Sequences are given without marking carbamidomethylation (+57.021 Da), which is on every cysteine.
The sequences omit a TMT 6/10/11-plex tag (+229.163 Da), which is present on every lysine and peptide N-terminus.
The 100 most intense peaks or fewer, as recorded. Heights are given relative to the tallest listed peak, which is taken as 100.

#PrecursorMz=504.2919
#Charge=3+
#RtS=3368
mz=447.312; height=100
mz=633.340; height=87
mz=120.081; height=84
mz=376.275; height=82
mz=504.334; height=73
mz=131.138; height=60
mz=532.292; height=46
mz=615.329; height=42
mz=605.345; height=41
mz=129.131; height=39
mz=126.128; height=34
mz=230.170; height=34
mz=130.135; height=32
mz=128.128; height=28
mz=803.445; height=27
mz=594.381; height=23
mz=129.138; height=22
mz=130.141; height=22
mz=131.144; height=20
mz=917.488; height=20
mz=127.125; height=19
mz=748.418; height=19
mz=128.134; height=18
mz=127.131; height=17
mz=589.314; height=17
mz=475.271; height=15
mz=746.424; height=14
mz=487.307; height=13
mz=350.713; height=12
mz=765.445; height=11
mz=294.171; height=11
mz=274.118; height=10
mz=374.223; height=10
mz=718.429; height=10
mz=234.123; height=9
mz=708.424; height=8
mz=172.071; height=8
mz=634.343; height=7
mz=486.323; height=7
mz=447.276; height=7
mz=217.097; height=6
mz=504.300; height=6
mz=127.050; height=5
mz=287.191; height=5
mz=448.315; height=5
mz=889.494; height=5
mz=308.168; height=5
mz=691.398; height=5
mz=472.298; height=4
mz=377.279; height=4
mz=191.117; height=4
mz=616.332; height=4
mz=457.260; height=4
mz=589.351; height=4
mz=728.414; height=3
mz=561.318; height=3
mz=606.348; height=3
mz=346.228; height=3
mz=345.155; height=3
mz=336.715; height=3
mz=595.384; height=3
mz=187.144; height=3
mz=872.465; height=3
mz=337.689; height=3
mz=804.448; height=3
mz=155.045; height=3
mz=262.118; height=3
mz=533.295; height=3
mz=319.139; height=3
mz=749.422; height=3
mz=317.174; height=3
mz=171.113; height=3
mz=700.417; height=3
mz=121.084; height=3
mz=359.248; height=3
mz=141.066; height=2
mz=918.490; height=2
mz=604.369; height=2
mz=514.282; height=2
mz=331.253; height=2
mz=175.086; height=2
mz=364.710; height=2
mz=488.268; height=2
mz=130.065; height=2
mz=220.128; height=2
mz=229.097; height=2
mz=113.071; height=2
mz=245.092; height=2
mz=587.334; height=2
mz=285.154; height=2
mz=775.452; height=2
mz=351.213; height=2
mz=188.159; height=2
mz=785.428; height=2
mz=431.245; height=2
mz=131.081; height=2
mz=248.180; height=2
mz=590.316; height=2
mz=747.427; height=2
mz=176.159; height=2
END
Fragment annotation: 447.312 y2, 633.340 b5, 120.081 imm F, 376.275 y1, 131.138 tag reporter, 532.292 b4, 615.329 b5-H2O, 605.345 a5, 129.131 tag reporter, 126.128 tag reporter, 230.170 cleaved tag, 130.135 tag reporter, 128.128 tag reporter, 803.445 b7, 594.381 y3, 129.138 tag reporter, 130.141 tag reporter, 131.144 tag reporter, 917.488 b8, 127.125 tag reporter, 748.418 y5-NH3, 128.134 tag reporter, 127.131 tag reporter, 475.271 b3, 746.424 b6, 765.445 y5, 374.223 b2, 718.429 a6, 234.123 int. NF-CO, 708.424 y4, 172.071 int. GN, 634.343 b5+i, 447.276 a3, 504.300 a4, 287.191 b1, 448.315 y2+i, 889.494 a8, 691.398 y4-NH3, 377.279 y1+i, 616.332 b5-H2O+i, 457.260 b3-H2O, 728.414 b6-H2O, 606.348 a5+i, 346.228 a2, 595.384 y3+i, 804.448 b7+i, 262.118 int. NF, 533.295 b4+i, 319.139 int. GNF, 749.422 y5-NH3+i, 171.113 int. LG, 121.084 imm F+i, 359.248 y1-NH3, 918.490 b8+i, 514.282 b4-H2O, 285.154 int. LGN, 775.452 a7, 785.428 b7-H2O, 747.427 b6+i
Candidates:
- GSTGTLGNFAK [confident]
PTMs: only the fixed ones
Monoisotopic mass: 1509.8557 Da
Precursor mass error: -1.2 ppm
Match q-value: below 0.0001
Species: Drosophila melanogaster
Observed mass: 1509.854 Da

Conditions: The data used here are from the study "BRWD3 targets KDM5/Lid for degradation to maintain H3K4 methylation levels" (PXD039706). The sample originates from Drosophila melanogaster. The sample: material: embryos; time: 18-24 h after egg laying; extract: anti-HA immunoprecipitation; mixed conditions: BRWD3-HA IP and Oregon-R control IP, 3 replicates each. Enzyme: trypsin. Instrument used: Orbitrap Fusion. Fragmentation used: HCD.